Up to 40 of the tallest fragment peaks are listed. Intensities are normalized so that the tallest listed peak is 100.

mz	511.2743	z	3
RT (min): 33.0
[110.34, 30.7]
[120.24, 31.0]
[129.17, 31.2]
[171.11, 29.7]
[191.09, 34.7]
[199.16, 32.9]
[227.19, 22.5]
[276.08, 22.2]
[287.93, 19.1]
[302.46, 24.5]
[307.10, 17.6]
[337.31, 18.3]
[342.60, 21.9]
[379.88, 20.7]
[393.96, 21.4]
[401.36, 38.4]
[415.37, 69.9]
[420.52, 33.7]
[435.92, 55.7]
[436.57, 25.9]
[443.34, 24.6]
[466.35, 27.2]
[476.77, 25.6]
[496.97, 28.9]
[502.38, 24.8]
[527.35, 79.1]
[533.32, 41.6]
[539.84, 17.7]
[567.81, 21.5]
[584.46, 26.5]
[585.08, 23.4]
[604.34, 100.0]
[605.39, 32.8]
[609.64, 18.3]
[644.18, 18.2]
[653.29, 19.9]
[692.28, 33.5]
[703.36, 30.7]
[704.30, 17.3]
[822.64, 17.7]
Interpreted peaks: 604.34 is y6; 415.37 is b8++; 435.92 is y13+++; 533.32 is y5; 420.52 is y8++ or y4; 692.28 is b7; 605.39 is y6 iso1; 110.34 is imm(H); 703.36 is y7; 584.46 is y12++; 276.08 is y2; 653.29 is y13++; 337.31 is a3; 539.84 is y11-H2O++; 704.30 is y7 iso1
Interpretation: [Carbamyl]-ALHAQGAHVALSGTR
Certainty: 0.75
Observed mass: 1530.801 Da

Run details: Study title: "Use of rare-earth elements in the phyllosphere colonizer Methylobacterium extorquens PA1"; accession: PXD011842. Sample from Methylorubrum extorquens PA1. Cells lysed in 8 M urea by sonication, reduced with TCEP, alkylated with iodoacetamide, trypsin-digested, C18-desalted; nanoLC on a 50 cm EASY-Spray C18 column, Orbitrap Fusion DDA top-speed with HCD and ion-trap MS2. Experimental condition: strain: PA1; material: bacterial cells. Protease used: trypsin. Instrument used: Orbitrap Fusion. Fragmentation used: HCD. The fragment scans are low resolution (about ±0.5 m/z).